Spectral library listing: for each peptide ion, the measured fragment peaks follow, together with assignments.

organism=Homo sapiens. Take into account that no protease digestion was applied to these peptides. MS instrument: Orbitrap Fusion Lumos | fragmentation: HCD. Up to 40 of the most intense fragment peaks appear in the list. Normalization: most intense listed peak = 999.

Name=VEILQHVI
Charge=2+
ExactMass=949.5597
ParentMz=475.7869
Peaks
110.071 -> 105 imm(H)
120.081 -> 179
129.102 -> 106
132.102 -> 71 y1
133.086 -> 143
136.075 -> 98
166.086 -> 90
178.213 -> 112
178.223 -> 68
183.112 -> 94
192.102 -> 95
201.113 -> 65
201.123 -> 999 a2
216.123 -> 73
229.118 -> 984 b2
237.135 -> 194 HV internal
249.098 -> 124
266.124 -> 106 QH internal
267.117 -> 189
291.134 -> 69
291.206 -> 97
342.202 -> 87 b3
348.166 -> 77
365.193 -> 73 QHV internal
368.229 -> 379 y3
379.209 -> 199 LQH internal
383.253 -> 93
458.204 -> 89
464.299 -> 120
478.276 -> 354 y4-H2O
492.293 -> 189 ILQH internal
496.290 -> 154 y4
563.368 -> 152
591.362 -> 415
593.340 -> 62
609.371 -> 256 y5
621.336 -> 89
720.401 -> 158 b6
722.456 -> 454 y6
851.498 -> 207 y7
END
Estimated confidence: almost certain

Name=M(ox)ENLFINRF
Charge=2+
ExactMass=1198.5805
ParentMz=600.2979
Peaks
120.081 -> 123 imm(F)
136.076 -> 134
185.092 -> 81
213.087 -> 51 b2-CH4SO
217.082 -> 86
228.159 -> 68
245.077 -> 136
249.090 -> 224 a2
259.075 -> 143 b2-H2O
277.085 -> 403 b2
299.139 -> 63
322.188 -> 80 y2
327.130 -> 124 b3-CH4SO
374.101 -> 61 b3-NH3
391.128 -> 375 b3
436.230 -> 404 y3
476.220 -> 50 a4
504.212 -> 201 b4
531.769 -> 55
549.315 -> 658 y4
568.298 -> 182 precursor-CH4SO^2+
581.409 -> 44
582.286 -> 44
582.408 -> 122
583.395 -> 89
591.784 -> 98 precursor-NH3^2+
696.383 -> 999 y5
759.400 -> 74
791.470 -> 80
809.467 -> 514 y6
855.446 -> 61
872.483 -> 116
906.488 -> 88 y7-NH3
923.510 -> 764 y7
954.529 -> 93
1034.539 -> 56 y8-H2O
1035.543 -> 72 y8-H2O isotope
1052.555 -> 176 y8
1062.536 -> 171
1063.523 -> 357
END
Estimated confidence: almost certain

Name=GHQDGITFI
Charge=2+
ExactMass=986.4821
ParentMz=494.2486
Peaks
110.072 -> 59 imm(H)
120.081 -> 999 imm(F)
129.102 -> 54
132.102 -> 299 y1
136.076 -> 69
166.086 -> 294
195.087 -> 107 b2
215.139 -> 33 IT internal
216.098 -> 57
221.128 -> 187 TF-CO internal
233.165 -> 48
249.123 -> 107 TF internal
279.170 -> 462 y2
290.644 -> 76
323.144 -> 67 b3
332.164 -> 59
355.167 -> 45 b7^2+
381.152 -> 53 HQD internal
405.697 -> 51
438.173 -> 87 b4
509.236 -> 140
563.259 -> 34
578.229 -> 59
580.284 -> 115 a6
591.208 -> 95
608.279 -> 315 b6
609.219 -> 63
665.294 -> 51
673.305 -> 36
674.292 -> 42
681.335 -> 46 a7
691.316 -> 569 b7-H2O
708.286 -> 43
709.329 -> 304 b7
725.297 -> 46
810.387 -> 39
828.402 -> 51 a8
838.383 -> 139 b8-H2O
856.395 -> 112 b8
873.465 -> 41
END
Estimated confidence: almost certain

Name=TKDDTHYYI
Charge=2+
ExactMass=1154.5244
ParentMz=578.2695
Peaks
110.071 -> 94 imm(H)
129.102 -> 999
132.102 -> 87 y1
136.076 -> 999 imm(Y)
212.139 -> 104 b2-H2O
230.150 -> 204 b2
235.144 -> 233
253.085 -> 87
263.139 -> 82
295.165 -> 456 y2
299.139 -> 224 YY-CO internal
327.132 -> 112 YY internal
335.662 -> 79
349.659 -> 210 b6^2+
402.177 -> 102 THY internal
417.193 -> 250
431.191 -> 332 b7^2+
460.203 -> 76 b4
469.168 -> 304 DDTH internal
498.725 -> 294
512.723 -> 202 b8^2+
521.729 -> 75
527.746 -> 125 y8^2+
595.288 -> 90 y4
604.236 -> 107
632.231 -> 468
680.303 -> 126 b6-H2O
696.335 -> 102 y5
698.311 -> 577 b6
763.307 -> 142
764.311 -> 270
795.295 -> 307
811.354 -> 92 y6
833.379 -> 125 a7
843.362 -> 126 b7-H2O
861.374 -> 466 b7
874.354 -> 85
875.343 -> 136
926.389 -> 565 y7
1024.436 -> 80 b8
END
Estimated confidence: almost certain

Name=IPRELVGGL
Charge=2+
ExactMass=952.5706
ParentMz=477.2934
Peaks
123.044 -> 291
129.102 -> 93
132.102 -> 771 y1
139.039 -> 117
143.118 -> 179
178.219 -> 149
189.123 -> 503 y2
239.175 -> 131
240.179 -> 190
246.145 -> 259 y3
255.114 -> 165
256.097 -> 146
283.108 -> 440
284.092 -> 261
291.192 -> 95
301.118 -> 317
319.129 -> 97
340.727 -> 87
367.242 -> 313 b3
384.251 -> 105
385.252 -> 429
420.751 -> 102 y8^2+
441.279 -> 117
459.140 -> 313
459.814 -> 137
460.124 -> 134
495.834 -> 458
496.290 -> 128 b4
581.378 -> 106 a5
595.357 -> 176 PRELV internal
609.373 -> 478 b5
652.378 -> 151 PRELVG internal
680.447 -> 429 a6
708.441 -> 779 b6
709.396 -> 168
743.442 -> 138 y7
765.463 -> 556 b7
794.489 -> 112 a8
822.485 -> 687 b8
840.495 -> 999 y8
END
Estimated confidence: almost certain

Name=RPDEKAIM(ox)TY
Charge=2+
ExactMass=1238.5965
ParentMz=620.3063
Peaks
129.102 -> 103
155.082 -> 57
182.081 -> 81 y1
249.090 -> 94
254.161 -> 70 b2
265.119 -> 60 y2-H2O
283.129 -> 170 y2
340.180 -> 71 b6-H2O^2+
369.188 -> 147 b3
390.704 -> 61
391.730 -> 106
412.154 -> 108 y3-H2O
430.164 -> 111 y3
433.248 -> 140
447.246 -> 840
456.251 -> 59
479.246 -> 82 b8^2+
483.772 -> 94
488.764 -> 87
497.769 -> 178
498.233 -> 57 b4
506.770 -> 86
515.773 -> 107
520.764 -> 202 b9-H2O^2+
529.770 -> 86 b9^2+
538.773 -> 161
569.292 -> 55
579.301 -> 192
588.307 -> 999 precursor-CH4SO^2+
611.299 -> 334 precursor-H2O^2+
626.327 -> 100 b5
679.353 -> 79 b6-H2O
697.364 -> 165 b6
782.457 -> 138 a7
807.425 -> 60 y7-CH4SO
810.448 -> 408 b7
871.432 -> 66 y7
893.488 -> 125 b8-CH4SO
911.491 -> 86
957.485 -> 135 b8
END
Estimated confidence: almost certain